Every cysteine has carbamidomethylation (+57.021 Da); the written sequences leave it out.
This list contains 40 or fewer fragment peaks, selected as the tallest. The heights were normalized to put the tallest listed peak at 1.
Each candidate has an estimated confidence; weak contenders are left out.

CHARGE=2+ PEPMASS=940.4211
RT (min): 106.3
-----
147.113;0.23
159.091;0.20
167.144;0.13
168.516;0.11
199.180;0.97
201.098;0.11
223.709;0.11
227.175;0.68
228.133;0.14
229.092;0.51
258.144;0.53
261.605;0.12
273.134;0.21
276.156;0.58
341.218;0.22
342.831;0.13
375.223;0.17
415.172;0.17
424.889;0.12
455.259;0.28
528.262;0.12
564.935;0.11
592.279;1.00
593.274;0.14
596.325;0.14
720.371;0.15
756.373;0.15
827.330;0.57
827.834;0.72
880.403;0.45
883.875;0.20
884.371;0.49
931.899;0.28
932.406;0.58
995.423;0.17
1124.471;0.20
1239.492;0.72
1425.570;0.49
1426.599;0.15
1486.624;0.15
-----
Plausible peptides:
  ILNNWDEDCKGCVEK | 99%
Elemental formula: C78H122N22O28S2
Monoisotopic mass: 1878.8240 Da
Mass error: +1.9 ppm
Backbone bonds with an ion: 13 of 14
Observed mass: 1878.828 Da
What each peak is: y1+ at 147.113 | y2+ at 276.156 | y3+ at 375.223 | y5+ at 592.279 | y6+ at 720.371 | y7+ at 880.403 | y8+ at 995.423 | y9+ at 1124.471 | y10+ at 1239.492 | y11+ at 1425.570 | y13++ at 827.330 | y14++ at 883.875 | b2+ at 227.175 | b3+ at 341.218 | b4+ at 455.259 | b6+ at 756.373 | y2-H2O+ at 258.144 | a2+ at 199.180 | precursor-NH3++ at 931.899 | int. NN-CO at 201.098 | int. LN at 228.133 | int. NN at 229.092 | int. NNW at 415.172 | W immonium at 159.091 | y13++ 13C at 827.834 | precursor-NH3++ 13C at 932.406

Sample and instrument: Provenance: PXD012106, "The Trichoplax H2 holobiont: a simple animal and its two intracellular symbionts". This one is from Trichoplax sp. H2. Digestion enzyme: trypsin. Setup: Q Exactive, HCD.